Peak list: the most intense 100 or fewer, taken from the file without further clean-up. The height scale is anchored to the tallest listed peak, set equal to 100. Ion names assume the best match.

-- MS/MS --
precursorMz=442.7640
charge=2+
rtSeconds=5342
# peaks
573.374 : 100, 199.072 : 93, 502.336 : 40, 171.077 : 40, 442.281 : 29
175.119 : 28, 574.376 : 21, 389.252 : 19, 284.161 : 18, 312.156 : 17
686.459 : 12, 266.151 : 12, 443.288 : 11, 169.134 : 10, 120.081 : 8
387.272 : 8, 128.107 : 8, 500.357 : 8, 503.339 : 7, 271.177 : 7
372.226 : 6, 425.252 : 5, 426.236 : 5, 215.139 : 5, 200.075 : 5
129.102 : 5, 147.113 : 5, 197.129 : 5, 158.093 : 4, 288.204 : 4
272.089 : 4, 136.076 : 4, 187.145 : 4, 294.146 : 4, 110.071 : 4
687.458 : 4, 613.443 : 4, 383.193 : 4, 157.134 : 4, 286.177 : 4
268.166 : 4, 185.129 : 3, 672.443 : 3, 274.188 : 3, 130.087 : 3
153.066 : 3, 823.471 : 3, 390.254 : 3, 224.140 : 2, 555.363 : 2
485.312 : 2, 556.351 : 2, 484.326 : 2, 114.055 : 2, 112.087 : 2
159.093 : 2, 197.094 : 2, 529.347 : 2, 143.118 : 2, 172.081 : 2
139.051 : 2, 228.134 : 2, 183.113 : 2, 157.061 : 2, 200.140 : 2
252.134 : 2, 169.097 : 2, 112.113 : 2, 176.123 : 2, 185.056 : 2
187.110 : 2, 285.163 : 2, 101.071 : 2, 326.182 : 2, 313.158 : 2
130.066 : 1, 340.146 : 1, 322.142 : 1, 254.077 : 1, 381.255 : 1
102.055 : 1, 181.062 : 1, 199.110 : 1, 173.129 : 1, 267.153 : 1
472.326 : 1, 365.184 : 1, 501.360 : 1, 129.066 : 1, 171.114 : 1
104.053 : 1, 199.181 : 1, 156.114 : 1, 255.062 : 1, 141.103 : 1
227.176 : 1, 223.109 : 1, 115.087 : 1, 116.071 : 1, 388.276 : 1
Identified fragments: 112.087 = imm. R-NH3, 114.055 = a1, 143.118 = internal GL-CO, 157.134 = internal LA-CO, 158.093 = y1-NH3, 171.077 = a2, 171.114 = internal GL, 172.081 = a2 M+1, 175.119 = y1, 176.123 = y1 M+1, 181.062 = b2-H2O, 185.129 = internal LA, 187.145 = internal LT-CO, 197.129 = internal LT-H2O, 199.072 = b2, 200.075 = b2 M+1, 215.139 = internal LT, 268.166 = internal ALT-H2O, 271.177 = y2-NH3, 284.161 = a3, 285.163 = a3 M+1, 286.177 = internal ALT, 288.204 = y2, 294.146 = b3-H2O, 312.156 = b3, 313.158 = b3 M+1, 365.184 = b4-H2O, 372.226 = y3-NH3, 383.193 = b4, 389.252 = y3, 390.254 = y3 M+1, 484.326 = y4-H2O, 485.312 = y4-NH3, 502.336 = y4, 503.339 = y4 M+1, 555.363 = y5-H2O, 556.351 = y5-NH3, 573.374 = y5, 574.376 = y5 M+1, 686.459 = y6, 687.458 = y6 M+1
Candidate peptides:
1. (+26.02)-DGLALTLR (confidence 0.85)
PTMs: an acetaldehyde adduct on the N-terminus | Calculated monoisotopic mass: 883.5127 Da | Error: +0.8 ppm | Matched intensity: 71% | Bonds covered: 6 of 7 | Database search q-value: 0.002 | Taxon: Bombyx mori | Observed mass: 883.513 Da

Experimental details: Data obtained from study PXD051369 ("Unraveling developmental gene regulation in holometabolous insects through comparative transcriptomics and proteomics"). The sample under study is from Bombyx mori. Experimental condition: material: whole animal; time: pupa, day 3 post-pupation; stage: pupa. Digestion enzyme: trypsin. The spectra come from Orbitrap Exploris 480, and fragmentation was by HCD.